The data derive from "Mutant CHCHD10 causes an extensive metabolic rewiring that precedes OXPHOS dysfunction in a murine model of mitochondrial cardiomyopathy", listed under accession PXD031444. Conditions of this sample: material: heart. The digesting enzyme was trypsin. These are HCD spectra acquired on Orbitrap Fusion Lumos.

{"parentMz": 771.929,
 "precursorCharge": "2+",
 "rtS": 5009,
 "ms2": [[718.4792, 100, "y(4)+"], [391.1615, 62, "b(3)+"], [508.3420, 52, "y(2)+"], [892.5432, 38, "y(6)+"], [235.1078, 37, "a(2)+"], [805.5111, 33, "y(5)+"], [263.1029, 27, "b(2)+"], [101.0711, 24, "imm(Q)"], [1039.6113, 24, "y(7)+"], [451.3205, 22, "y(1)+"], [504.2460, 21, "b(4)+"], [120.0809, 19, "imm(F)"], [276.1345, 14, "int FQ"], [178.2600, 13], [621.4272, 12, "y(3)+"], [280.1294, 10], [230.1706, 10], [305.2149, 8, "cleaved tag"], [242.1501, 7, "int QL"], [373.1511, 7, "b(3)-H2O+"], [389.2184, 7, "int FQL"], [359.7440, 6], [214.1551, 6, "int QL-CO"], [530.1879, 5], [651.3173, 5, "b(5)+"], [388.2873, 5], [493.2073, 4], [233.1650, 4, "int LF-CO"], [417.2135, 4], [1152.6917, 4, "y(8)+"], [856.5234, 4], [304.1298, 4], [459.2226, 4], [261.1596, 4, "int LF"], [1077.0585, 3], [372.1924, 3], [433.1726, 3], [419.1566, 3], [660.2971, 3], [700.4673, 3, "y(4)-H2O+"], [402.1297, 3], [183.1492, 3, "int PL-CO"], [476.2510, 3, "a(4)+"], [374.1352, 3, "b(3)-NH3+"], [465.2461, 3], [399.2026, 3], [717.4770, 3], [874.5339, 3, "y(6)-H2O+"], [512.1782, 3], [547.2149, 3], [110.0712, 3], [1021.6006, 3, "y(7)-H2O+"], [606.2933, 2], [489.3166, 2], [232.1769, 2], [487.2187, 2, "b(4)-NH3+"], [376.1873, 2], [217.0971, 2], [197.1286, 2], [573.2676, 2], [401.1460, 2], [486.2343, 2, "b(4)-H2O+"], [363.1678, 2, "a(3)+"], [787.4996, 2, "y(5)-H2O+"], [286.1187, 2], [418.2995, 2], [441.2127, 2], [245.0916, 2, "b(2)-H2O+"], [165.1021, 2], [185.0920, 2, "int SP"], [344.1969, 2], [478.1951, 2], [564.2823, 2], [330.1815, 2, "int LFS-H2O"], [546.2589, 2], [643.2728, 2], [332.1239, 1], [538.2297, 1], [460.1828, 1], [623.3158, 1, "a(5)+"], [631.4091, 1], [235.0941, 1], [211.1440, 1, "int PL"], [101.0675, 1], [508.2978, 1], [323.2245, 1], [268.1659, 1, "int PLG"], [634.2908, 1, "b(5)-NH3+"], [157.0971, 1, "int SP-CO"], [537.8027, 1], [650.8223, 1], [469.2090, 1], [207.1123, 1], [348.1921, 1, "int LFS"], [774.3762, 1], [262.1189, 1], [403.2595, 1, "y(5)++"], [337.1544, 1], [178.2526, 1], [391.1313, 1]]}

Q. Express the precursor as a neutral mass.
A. A neutral mass of 1541.843 Da follows from (m/z − 1.00728) × 2.

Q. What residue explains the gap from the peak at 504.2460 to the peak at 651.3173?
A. Observed 147.0713, residue mass 147.0684, matched to phenylalanine (F).

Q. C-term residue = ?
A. K (lysine).

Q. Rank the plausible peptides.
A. DFQLFSSPLGK[+304.2071]
How sure: 0.99

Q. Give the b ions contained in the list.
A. b2, b3, b4 and b5.

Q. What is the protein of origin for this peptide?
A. Serotransferrin (Tf, Q921I1), residues 300 to 310.

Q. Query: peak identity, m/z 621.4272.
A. m/z 621.4272 represents y(3)+, namely the last 3 residues (LGK), charge 1+.